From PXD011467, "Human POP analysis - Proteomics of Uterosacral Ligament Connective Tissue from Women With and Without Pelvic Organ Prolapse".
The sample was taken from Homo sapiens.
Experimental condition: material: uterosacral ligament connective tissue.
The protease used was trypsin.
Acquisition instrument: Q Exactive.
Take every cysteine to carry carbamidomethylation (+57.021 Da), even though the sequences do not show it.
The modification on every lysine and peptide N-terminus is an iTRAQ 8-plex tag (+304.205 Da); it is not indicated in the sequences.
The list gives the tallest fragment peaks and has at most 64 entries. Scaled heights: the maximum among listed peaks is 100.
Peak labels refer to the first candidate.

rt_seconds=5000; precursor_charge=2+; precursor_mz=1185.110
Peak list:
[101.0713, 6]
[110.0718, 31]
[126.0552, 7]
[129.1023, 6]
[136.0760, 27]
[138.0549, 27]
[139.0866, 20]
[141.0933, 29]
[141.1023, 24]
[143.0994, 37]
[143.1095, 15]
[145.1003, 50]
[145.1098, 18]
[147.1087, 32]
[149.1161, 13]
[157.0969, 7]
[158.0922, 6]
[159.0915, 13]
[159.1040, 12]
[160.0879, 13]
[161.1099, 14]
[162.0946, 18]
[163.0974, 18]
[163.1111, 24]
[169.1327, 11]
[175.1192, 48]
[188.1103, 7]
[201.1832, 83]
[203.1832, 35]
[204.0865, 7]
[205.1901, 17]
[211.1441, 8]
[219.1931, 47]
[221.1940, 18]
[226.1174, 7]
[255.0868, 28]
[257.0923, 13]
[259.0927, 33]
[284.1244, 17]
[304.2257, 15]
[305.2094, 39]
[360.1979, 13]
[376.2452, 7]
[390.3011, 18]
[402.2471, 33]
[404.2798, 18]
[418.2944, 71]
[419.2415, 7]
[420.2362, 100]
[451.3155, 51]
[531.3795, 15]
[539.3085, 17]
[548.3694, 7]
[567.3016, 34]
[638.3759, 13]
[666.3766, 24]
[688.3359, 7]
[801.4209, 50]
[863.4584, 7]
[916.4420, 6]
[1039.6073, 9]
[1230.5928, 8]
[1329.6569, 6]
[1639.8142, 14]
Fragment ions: 158.09 (y1-NH3+), 175.12 (y1+), 305.21 (cleaved tag), 402.25 (y3+), 420.24 (b1+), 539.31 (a2+), 567.30 (b2+), 638.38 (a3+), 666.38 (b3+), 688.34 (y6+), 801.42 (y7+), 863.46 (b5-CH4SO+), 916.44 (y8+), 1230.59 (y11+), 1329.66 (y12+)
What it could be:
- DFVM[+15.9949]NLVNSLDIGNDNIR (0.99)
Elemental formula: C94[13C]7H165N28[15N]O34S
Theoretical neutral mass: 2368.2000 Da
Bonds covered: 10 of 17
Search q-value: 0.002
Source protein: Collagen alpha-3(VI) chain (COL6A3, P12111)
Precursor neutral mass: 2368.205 Da
Order not shown by the fragments: M4-L6, N8-L10, G13-D15, N16-I17